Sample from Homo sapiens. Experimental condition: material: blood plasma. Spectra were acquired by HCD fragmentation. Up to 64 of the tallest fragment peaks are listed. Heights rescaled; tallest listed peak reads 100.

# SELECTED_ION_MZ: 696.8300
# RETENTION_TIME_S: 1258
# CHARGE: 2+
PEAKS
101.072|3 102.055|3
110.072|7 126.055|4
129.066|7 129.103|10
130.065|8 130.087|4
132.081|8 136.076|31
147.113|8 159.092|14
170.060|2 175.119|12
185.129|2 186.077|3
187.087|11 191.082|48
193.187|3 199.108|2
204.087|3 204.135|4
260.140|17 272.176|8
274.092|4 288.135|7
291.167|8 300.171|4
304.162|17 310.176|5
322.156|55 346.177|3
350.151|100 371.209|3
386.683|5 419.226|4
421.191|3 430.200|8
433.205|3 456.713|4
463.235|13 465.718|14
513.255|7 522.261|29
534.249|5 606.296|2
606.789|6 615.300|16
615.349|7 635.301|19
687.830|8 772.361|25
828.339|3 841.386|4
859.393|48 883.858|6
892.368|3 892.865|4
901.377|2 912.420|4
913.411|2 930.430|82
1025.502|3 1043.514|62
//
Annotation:
102.055,imm. E
110.072,imm. H
136.076,imm. Y
159.092,imm. W
175.119,y1
185.129,internal IA
272.176,internal WI-28
300.171,internal WI
304.162,y2
322.156,a2
350.151,b2
371.209,internal WIA
386.683,y6^2
421.191,y7-18^2
433.205,y3
456.713,y8-18^2
463.235,b3
465.718,y8^2
513.255,y9-18^2
522.261,y9^2
534.249,y4
606.296,y10-18^2
606.789,y10-17^2
615.300,y10^2
635.301,y5
687.830,p-18^2
772.361,y6
912.420,y8-18
913.411,y8-17
930.430,y8
1025.502,y9-18
1043.514,y9
Best match: YWIASHTTEER
Confidence in the match: 99%
Runners-up: none in contention
Chemical formula: C62H89N17O20
Mass error: -1.1 ppm
Bonds covered: 9 of 10
Order not fixed by the main ion series: A4-S5